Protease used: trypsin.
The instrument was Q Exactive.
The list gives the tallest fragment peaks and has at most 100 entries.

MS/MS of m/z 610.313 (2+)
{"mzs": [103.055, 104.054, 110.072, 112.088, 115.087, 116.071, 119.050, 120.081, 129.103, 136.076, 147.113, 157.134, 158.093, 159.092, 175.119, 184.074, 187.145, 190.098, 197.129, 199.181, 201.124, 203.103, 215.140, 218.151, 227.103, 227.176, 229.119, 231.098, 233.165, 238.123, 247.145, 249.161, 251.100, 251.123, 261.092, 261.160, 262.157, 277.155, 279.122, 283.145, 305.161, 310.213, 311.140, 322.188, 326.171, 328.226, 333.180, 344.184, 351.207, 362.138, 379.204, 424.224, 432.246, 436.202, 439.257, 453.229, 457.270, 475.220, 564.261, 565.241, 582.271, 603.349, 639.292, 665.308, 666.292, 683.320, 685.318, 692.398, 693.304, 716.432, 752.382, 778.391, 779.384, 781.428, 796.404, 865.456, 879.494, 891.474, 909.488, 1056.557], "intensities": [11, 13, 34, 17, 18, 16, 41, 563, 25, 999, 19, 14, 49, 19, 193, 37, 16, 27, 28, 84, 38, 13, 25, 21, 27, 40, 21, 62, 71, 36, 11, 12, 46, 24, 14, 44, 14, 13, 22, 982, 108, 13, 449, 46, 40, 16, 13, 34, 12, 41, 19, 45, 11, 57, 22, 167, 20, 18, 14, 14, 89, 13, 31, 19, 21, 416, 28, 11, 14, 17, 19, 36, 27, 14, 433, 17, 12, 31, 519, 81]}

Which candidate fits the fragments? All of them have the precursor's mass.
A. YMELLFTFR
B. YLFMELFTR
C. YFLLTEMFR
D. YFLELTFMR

Option: C; peptide: YFLLTEMFR.

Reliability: firm
Fragment matches:
175.12: y1 +R
322.19: y2 +F
453.23: y3 +M
582.27: y4 +E
683.32: y5 +T
796.40: y6 +L
909.49: y7 +L
1056.56: y8 +F
311.14: b2 +YF
424.22: b3 +L
158.09: y1-NH3
305.16: y2-NH3
436.20: y3-NH3
564.26: y4-H2O
565.24: y4-NH3
665.31: y5-H2O
666.29: y5-NH3
778.39: y6-H2O
779.38: y6-NH3
891.47: y7-H2O
283.15: a2
187.15: int. LT-CO
197.13: int. LT-H2O
199.18: int. LL-CO
203.10: int. TE-CO
215.14: int. LT
227.18: int. LL
231.10: int. TE
233.17: int. FL-CO
261.09: int. EM
261.16: int. FL
310.21: int. LLT-H2O
326.17: int. LTE-H2O
328.23: int. LLT
344.18: int. LTE
362.14: int. TEM
457.27: int. LLTE
475.22: int. LTEM
104.05: M immonium
112.09: R-NH3 immonium
120.08: F immonium
136.08: Y immonium